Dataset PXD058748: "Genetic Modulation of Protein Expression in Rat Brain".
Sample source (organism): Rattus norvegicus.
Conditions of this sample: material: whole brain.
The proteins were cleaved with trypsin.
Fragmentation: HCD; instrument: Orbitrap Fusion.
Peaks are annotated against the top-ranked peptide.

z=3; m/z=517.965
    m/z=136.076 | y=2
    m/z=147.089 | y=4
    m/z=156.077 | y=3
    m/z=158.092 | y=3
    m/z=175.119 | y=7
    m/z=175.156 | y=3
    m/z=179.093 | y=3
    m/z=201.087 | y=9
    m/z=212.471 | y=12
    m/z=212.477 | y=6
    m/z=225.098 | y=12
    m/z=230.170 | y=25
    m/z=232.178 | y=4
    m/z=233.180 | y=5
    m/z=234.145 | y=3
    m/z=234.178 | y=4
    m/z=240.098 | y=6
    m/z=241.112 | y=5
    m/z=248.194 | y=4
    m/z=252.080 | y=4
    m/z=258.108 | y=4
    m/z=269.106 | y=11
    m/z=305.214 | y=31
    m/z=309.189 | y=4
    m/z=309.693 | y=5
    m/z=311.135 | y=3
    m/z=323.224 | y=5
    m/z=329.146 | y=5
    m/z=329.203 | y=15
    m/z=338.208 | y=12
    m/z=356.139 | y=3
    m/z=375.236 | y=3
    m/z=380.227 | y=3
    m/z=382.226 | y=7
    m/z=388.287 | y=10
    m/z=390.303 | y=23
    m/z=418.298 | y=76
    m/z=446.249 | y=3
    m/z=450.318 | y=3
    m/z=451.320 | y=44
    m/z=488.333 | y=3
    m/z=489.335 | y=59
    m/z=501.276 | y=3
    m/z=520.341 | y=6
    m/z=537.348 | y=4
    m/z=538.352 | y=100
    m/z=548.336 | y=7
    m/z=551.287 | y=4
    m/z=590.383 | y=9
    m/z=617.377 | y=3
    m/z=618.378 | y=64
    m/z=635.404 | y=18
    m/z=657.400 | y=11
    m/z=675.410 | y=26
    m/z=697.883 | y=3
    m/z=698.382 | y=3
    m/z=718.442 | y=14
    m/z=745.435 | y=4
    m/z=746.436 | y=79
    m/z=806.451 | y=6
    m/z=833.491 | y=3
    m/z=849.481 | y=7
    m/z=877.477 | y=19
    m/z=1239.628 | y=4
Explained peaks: y1 at 451.320; y2 at 538.352; y3 at 675.410; y3 2+ at 338.208; y4 at 806.451; b1 at 418.298; b2 at 489.335; b3 at 618.378; b4 at 746.436; b5 at 877.477; b7 2+ at 551.287; y2-H2O at 520.341; y3-H2O at 657.400; y3-H2O 2+ at 329.203; a1 at 390.303; a3 at 590.383; a4 at 718.442; a5 at 849.481; int AE at 201.087; int HS at 225.098; int EQ-H2O at 240.098; int MH-CO at 241.112; int EQ at 258.108; int MH at 269.106; int AEQ-H2O at 311.135; int AEQ at 329.146; int MHS at 356.139; whole tag at 305.214
Potential peptides:
1. [TMTpro]-IAEQMHSK[TMTpro] | 99%
Molecular formula: C55[13C]14H116N14[15N]4O19S
Cleavages seen: 7 of 7
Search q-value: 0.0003
Protein: ATP-dependent 6-phosphofructokinase, platelet type (Pfkp, P47860)
Protein's organism: Rattus norvegicus
Observed mass: 1550.873 Da
Stretches of unproven order: none